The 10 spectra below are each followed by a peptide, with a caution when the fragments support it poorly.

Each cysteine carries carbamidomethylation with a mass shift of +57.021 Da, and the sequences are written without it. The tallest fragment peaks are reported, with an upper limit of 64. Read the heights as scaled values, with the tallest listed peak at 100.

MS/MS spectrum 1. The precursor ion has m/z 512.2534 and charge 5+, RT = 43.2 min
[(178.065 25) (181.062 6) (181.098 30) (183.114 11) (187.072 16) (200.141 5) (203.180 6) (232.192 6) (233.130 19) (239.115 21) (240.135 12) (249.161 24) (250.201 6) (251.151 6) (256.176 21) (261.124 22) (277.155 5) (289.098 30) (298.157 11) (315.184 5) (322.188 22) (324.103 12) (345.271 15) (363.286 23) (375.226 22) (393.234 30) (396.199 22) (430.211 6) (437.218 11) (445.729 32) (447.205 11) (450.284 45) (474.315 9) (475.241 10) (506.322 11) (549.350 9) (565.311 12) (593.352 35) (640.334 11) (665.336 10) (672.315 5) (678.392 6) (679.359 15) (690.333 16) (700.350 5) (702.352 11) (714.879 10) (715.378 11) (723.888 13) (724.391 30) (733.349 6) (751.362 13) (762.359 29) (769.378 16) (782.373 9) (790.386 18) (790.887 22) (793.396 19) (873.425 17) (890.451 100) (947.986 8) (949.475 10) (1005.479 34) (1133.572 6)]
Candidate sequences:
1. IYCQVGEKPYWKDPNNDFRK (prob. 90%)
PTMs: only the fixed ones; Explained intensity: 36%; Protein: Thioredoxin domain-containing protein 17 (TXNDC17, Q9BRA2)
Annotation: y3 (450.28); y4 (565.31); y5 (679.36); y6 (793.40); y7 (890.45); y7 2+ (445.73); y8 (1005.48); y9 (1133.57); y12 2+ (790.39); b2 (277.16); y7-NH3 (873.43); y7-NH3 2+ (437.22); y11-NH3 2+ (733.35); a2 (249.16); internal-WKD (430.21); internal-PYW (447.21); y12 2+ isotope (790.89)

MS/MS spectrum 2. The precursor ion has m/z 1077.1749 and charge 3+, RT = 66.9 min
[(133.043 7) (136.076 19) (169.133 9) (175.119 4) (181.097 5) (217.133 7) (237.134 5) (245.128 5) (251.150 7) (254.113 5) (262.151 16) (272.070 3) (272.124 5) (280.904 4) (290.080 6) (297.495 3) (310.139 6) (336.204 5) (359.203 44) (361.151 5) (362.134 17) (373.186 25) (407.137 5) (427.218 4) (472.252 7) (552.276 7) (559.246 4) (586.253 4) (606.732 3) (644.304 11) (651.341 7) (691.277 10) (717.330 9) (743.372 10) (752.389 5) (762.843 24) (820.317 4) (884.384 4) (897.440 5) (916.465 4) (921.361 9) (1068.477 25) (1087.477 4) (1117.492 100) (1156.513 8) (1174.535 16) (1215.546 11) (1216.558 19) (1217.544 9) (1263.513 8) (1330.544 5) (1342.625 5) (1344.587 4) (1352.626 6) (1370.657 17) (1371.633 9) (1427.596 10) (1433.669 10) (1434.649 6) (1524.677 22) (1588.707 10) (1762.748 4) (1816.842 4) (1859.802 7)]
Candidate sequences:
1. LHSVDVTYDGSPVPSSPFQVPVTEGCDPSR (prob. 90%)
PTMs: only the fixed ones; Explained intensity: 56%; Protein: Filamin-A (FLNA, P21333)
Annotation: y1 (175.12); y2 (262.15); y3 (359.20); y6 (691.28); y7 (820.32); y8 (921.36); y10 (1117.49); y10 2+ (559.25); y11 (1216.56); b2 (251.15); b5 (552.28); b6 (651.34); b7 (752.39); b11 (1174.54); b13 (1370.66); y2-NH3 (245.13); b8-H2O (897.44); b11-H2O (1156.51); b13-H2O (1352.63); internal-PSS-H2O (254.11); internal-PSS (272.12); internal-PFQ (373.19); internal-PVTE (427.22); internal-PFQV (472.25); internal-PSSPFQ (644.30); Imm-C(cam) (133.04); Imm-Y (136.08)

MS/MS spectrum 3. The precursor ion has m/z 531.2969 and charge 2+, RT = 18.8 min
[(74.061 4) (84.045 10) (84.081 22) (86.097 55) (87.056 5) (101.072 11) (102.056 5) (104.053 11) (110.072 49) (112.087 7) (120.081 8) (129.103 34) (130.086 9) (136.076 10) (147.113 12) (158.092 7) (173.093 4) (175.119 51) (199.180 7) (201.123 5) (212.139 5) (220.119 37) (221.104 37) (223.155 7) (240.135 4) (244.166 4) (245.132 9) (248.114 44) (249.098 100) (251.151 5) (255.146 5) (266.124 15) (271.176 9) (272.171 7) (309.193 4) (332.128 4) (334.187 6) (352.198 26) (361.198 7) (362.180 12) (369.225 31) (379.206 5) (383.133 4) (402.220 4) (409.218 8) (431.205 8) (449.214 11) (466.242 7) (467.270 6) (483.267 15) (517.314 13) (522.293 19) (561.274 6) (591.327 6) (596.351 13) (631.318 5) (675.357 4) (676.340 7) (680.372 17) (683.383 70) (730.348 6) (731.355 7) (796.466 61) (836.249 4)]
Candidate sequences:
1. QHISLNPPR (prob. 99%)
PTMs: none; Explained intensity: 67%; Protein: Eosinophil cationic protein (RNASE3, P12724)
Annotation: y1 (175.12); y2 (272.17); y3 (369.23); y4 (483.27); y5 (596.35); y6 (683.38); y7 (796.47); y8 2+ (467.27); b2 (266.12); b3 (379.21); b4 (466.24); y1-NH3 (158.09); y2-NH3 (255.15); y3-NH3 (352.20); b2-H2O (248.11); b2-NH3 (249.10); b3-H2O (361.20); b3-NH3 (362.18); b4-NH3 (449.21); b6-H2O (675.36); b6-NH3 (676.34); a1 (101.07); p-H2O 2+ (522.29); internal-IS (201.12); internal-HI-CO (223.16); internal-HI (251.15); Imm-Q-NH3 (84.05); Imm-L/I (86.10); Imm-N (87.06); Imm-H (110.07); Imm-R-NH3 (112.09)

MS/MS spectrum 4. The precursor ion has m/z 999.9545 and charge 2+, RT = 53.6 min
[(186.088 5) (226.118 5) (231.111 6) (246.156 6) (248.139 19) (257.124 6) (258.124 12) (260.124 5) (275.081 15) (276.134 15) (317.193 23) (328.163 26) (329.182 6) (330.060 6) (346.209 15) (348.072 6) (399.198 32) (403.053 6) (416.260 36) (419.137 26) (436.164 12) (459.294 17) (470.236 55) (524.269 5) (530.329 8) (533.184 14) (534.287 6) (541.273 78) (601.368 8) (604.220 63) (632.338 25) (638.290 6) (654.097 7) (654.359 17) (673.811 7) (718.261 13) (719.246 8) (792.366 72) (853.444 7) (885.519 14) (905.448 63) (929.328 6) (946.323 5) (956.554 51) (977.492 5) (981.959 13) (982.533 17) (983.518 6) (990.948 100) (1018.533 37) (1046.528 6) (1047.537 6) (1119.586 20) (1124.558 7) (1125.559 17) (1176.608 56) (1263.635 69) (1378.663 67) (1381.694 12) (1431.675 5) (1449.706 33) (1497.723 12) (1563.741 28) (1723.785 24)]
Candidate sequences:
1. QFCNADSGTLLCTDVAAR (prob. 99%)
PTMs: only the fixed ones; Explained intensity: 63%; Protein: ATP-dependent RNA helicase DDX18 (DDX18, Q9NVP1)
Annotation: y2 (246.16); y3 (317.19); y4 (416.26); y6 (632.34); y7 (792.37); y8 (905.45); y9 (1018.53); y10 (1119.59); y11 (1176.61); y12 (1263.64); y13 (1378.66); y14 (1449.71); y15 (1563.74); y16 (1723.79); b2 (276.13); b3 (436.16); y14-H2O (1431.68); b2-H2O (258.12); b3-NH3 (419.14); b4-NH3 (533.18); b5-NH3 (604.22); b6-H2O (718.26); b6-NH3 (719.25); a2 (248.14); p-H2O 2+ (990.95); internal-NA (186.09); internal-CN (275.08)

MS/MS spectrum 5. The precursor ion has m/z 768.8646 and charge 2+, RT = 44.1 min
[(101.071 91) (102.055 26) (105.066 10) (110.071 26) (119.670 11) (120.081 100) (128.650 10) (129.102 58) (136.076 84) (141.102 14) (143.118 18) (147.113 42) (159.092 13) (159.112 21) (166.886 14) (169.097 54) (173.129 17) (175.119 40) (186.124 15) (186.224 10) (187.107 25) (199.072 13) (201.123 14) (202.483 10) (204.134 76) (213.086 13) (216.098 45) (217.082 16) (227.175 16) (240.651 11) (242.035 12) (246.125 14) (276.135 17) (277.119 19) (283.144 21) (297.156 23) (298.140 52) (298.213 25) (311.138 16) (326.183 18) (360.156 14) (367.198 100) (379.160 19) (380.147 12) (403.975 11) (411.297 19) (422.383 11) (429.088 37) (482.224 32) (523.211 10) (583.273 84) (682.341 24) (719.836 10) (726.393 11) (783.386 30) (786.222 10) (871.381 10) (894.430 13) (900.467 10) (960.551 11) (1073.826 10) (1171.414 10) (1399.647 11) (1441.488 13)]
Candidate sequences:
1. VSQ[Deamidated]YFQTVTDYGK (prob. 55%)
2. VSQYFQ[Deamidated]TVTDYGK (prob. 40%)
Protein: Apolipoprotein A-II (APOA2, P02652)
Annotation for the first candidate: y1 (147.11); y2 (204.13); y3 (367.20); y4 (482.22); y5 (583.27); y6 (682.34); y7 (783.39); b2 (187.11); y1-H2O (129.10); y2-H2O (186.12); b2-H2O (169.10); b3-H2O (298.14); a2 (159.11); internal-TV-CO (173.13); internal-SQ[Deamidated]-H2O (199.07); internal-TV (201.12); internal-SQ[Deamidated] (217.08); internal-FQ (276.14); internal-YF-CO (283.14); internal-YF (311.14); internal-SQ[Deamidated]Y (380.15); Imm-Q (101.07); Imm-F (120.08); Imm-Y (136.08)

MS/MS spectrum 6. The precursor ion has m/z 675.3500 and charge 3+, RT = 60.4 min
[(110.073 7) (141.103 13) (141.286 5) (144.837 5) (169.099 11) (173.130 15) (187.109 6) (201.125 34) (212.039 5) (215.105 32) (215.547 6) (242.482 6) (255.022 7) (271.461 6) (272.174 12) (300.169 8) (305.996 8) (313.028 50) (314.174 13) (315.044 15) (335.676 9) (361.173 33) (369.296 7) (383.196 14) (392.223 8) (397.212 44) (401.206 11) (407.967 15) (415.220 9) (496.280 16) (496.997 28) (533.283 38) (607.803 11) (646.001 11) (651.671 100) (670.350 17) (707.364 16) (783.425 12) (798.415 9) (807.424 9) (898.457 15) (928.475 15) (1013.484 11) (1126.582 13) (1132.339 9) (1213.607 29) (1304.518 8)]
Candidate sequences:
1. APGGQSLSLSLDDLHNFPR (prob. 99%)
PTMs: none; Explained intensity: 44%; Protein: Sulfite oxidase, mitochondrial (SUOX, P51687)
Annotation: y2 (272.17); y4 (533.28); y5 (670.35); y5 2+ (335.68); y6 (783.43); y6 2+ (392.22); y8 (1013.48); y10 (1213.61); y12 2+ (707.36); y14 2+ (807.42); y17 2+ (928.48); y18 3+ (651.67); b2 (169.10); b10 (898.46); b12 (1126.58); y14-H2O 2+ (798.42); a2 (141.10); Imm-H (110.07)

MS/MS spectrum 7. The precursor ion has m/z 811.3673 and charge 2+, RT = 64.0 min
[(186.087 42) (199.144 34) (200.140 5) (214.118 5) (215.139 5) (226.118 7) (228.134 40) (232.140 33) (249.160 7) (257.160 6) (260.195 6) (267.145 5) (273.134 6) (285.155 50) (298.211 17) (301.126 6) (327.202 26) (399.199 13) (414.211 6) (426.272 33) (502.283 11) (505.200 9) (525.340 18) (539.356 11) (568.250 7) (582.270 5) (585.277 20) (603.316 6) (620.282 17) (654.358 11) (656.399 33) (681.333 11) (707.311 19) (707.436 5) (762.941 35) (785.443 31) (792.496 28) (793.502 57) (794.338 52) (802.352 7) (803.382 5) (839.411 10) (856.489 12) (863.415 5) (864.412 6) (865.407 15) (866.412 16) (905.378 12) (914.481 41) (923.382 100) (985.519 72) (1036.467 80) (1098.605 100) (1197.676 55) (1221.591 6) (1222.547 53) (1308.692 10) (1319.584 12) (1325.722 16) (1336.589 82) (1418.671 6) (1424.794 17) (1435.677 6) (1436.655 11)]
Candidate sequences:
1. NAVNWIESSSWDGR as its M+1 isotope (prob. 90%)
PTMs: none; Explained intensity: 42%; Protein: Hydroxymethylglutaryl-CoA synthase, cytoplasmic (HMGCS1, Q01581)
Annotation: y2 (232.14); y5 (620.28); y6 (707.31); y7 (794.34); y8 (923.38); y9 (1036.47); y10 (1222.55); y11 (1336.59); b2 (186.09); b3 (285.16); b4 (399.20); b5 (585.28); y8-H2O (905.38); b3-H2O (267.15); b5-NH3 (568.25); b6-NH3 (681.33); a3 (257.16); p-NH3 2+ (802.35); internal-VN (214.12); internal-NW-CO (273.13); internal-NW (301.13); internal-NWI (414.21)

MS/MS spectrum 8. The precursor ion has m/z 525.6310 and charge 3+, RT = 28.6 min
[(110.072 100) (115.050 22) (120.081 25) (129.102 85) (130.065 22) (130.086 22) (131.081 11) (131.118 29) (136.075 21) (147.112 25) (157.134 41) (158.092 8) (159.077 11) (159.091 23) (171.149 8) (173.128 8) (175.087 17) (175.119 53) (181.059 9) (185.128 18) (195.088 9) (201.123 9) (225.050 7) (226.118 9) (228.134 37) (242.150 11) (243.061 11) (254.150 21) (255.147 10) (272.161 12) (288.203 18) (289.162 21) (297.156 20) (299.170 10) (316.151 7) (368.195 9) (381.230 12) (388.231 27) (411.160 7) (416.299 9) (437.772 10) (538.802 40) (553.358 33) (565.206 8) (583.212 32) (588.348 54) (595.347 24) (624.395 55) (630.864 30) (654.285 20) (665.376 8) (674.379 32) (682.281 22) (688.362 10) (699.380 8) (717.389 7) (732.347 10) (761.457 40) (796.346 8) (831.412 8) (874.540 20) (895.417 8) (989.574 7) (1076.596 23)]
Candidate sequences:
1. [Carbamyl]-ALSALSDLHAHKLR (prob. 99%)
PTMs: carbamylation on the N-terminus; Explained intensity: 55%; Protein: Hemoglobin subunit alpha (HBA1, P69905)
Annotation: y1 (175.12); y2 (288.20); y3 (416.30); y4 (553.36); y5 (624.40); y6 (761.46); y6 2+ (381.23); y7 (874.54); y7 2+ (437.77); y8 (989.57); y9 (1076.60); y9 2+ (538.80); y10 2+ (595.35); y11 2+ (630.86); y12 2+ (674.38); b1 (115.05); b2 (228.13); y1-NH3 (158.09); y12-H2O 2+ (665.38); b3-H2O (297.16); b4-H2O (368.20); internal-SA-CO (131.08); internal-AL-CO (157.13); internal-SA (159.08); internal-LS-CO (173.13); internal-AL (185.13); internal-LS (201.12); internal-LSA-H2O (254.15); internal-LSA (272.16); internal-LSD (316.15); Imm-H (110.07)

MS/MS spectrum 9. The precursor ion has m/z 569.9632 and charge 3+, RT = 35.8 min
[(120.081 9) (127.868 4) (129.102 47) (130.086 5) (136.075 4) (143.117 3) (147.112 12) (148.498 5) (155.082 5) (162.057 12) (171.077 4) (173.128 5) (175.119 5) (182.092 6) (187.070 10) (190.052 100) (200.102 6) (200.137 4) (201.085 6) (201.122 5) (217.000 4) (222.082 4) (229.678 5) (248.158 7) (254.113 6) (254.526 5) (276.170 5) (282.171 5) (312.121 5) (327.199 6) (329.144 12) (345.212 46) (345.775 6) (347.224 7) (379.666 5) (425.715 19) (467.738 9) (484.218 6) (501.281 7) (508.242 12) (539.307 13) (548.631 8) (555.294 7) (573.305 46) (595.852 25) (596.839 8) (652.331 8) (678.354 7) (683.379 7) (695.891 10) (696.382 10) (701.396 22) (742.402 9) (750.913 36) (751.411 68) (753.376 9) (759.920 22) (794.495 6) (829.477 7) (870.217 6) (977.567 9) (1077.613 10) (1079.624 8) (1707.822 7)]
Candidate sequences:
1. [Acetyl]-M[Oxidation]QAEITFKKPMPTK (prob. 99%)
PTMs: acetylation on the N-terminus and oxidation on M1; Explained intensity: 69%; Protein: MAM domain-containing protein 2 (MAMDC2, Q7Z304)
Annotation: y1 (147.11); y2 (248.16); y3 (345.21); y5 (573.31); y6 (701.40); y9 (1077.61); y9 2+ (539.31); y10 2+ (595.85); y12 2+ (695.89); y13 2+ (759.92); b1 (190.05); y1-H2O (129.10); y1-NH3 (130.09); y3-H2O (327.20); y5-H2O (555.29); y6-H2O (683.38); y13-H2O 2+ (750.91); y13-NH3 2+ (751.41); b2-CH4SO (254.11); a1 (162.06); p-CH4SO 3+ (548.63); internal-QA (200.10); internal-AE (201.09); internal-FK (276.17); internal-QAE (329.14); Imm-F (120.08)

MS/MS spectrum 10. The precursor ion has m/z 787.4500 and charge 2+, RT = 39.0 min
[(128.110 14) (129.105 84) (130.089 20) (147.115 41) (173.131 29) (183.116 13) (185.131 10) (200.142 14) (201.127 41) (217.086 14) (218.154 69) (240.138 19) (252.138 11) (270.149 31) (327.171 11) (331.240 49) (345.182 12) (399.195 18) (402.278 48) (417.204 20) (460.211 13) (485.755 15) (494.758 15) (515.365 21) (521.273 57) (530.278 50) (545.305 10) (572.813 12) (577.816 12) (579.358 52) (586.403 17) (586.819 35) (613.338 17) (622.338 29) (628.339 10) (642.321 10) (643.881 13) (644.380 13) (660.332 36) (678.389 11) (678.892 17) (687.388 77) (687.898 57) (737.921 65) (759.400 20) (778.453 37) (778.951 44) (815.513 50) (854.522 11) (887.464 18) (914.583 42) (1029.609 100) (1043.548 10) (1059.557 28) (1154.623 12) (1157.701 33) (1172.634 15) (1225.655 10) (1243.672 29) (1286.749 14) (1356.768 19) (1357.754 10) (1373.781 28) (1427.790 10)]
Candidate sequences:
1. VTSEKDVQTALALAK (prob. 99%)
PTMs: none; Explained intensity: 87%; Protein: 3-hydroxyacyl-CoA dehydrogenase type-2 (HSD17B10, Q99714)
Annotation: y1 (147.12); y2 (218.15); y3 (331.24); y4 (402.28); y5 (515.37); y6 (586.40); y8 (815.51); y9 (914.58); y10 (1029.61); y11 (1157.70); y11 2+ (579.36); y12 (1286.75); y12 2+ (643.88); y13 (1373.78); y14 2+ (737.92); b2 (201.13); b4 (417.20); b5 (545.31); b6 (660.33); b7 (759.40); b8 (887.46); b9 2+ (494.76); b10 (1059.56); b10 2+ (530.28); b11 (1172.63); b11 2+ (586.82); b12 (1243.67); b12 2+ (622.34); b13 (1356.77); b14 (1427.79); y1-H2O (129.11); y1-NH3 (130.09); y2-H2O (200.14); y13-H2O 2+ (678.39); b2-H2O (183.12); b3-H2O (270.15); b4-H2O (399.20); b6-H2O (642.32); b9-H2O 2+ (485.76); b10-H2O 2+ (521.27); b11-H2O (1154.62); b11-H2O 2+ (577.82); b12-H2O (1225.66); b12-H2O 2+ (613.34); a2 (173.13); p-H2O 2+ (778.45); p-NH3 2+ (778.95); internal-AL (185.13); internal-SE (217.09); internal-SEK-H2O (327.17); internal-SEK (345.18); internal-SEKD (460.21); y12 2+ isotope (644.38); y13-H2O 2+ isotope (678.89)

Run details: Origin (species): Homo sapiens. Peptides were fragmented with HCD.